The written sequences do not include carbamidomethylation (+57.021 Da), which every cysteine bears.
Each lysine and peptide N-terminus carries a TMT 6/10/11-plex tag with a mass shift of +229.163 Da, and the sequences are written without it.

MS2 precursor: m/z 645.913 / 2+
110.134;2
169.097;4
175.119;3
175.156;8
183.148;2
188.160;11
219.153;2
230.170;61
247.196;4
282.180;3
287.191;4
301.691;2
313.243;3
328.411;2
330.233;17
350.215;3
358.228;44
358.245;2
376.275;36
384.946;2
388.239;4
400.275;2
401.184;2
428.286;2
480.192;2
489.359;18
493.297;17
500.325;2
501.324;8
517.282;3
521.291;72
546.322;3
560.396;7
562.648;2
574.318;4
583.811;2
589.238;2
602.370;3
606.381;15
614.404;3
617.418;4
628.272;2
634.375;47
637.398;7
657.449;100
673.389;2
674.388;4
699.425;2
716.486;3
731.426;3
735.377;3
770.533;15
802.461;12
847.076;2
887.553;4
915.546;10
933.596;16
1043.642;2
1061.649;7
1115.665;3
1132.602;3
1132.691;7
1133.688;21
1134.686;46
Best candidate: QYLPALK [0.99]
Matched intensity: 72%
Cleavages seen: 6 of 6
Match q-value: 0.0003
Residues whose order the peaks leave open: none
Peak annotations: int. PA (169.097) | whole tag (230.170) | int. LPA (282.180) | a1 (330.233) | b1 (358.228) | y1 (376.275) | y2 (489.359) | a2 (493.297) | b2 (521.291) | y3 (560.396) | a3 (606.381) | b3 (634.375) | prec-17(2+) (637.398) | y4 (657.449) | b4 (731.426) | y5 (770.533) | b5 (802.461) | a6 (887.553) | b6 (915.546) | y6 (933.596)

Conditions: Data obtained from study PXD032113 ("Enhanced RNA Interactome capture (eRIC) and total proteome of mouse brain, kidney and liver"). The analysed material came from Mus musculus. Sample conditions: strain: C57BL/6J; genotype: wild type. The proteins had been digested by trypsin. Tandem mass spectra were obtained on Orbitrap Fusion Lumos.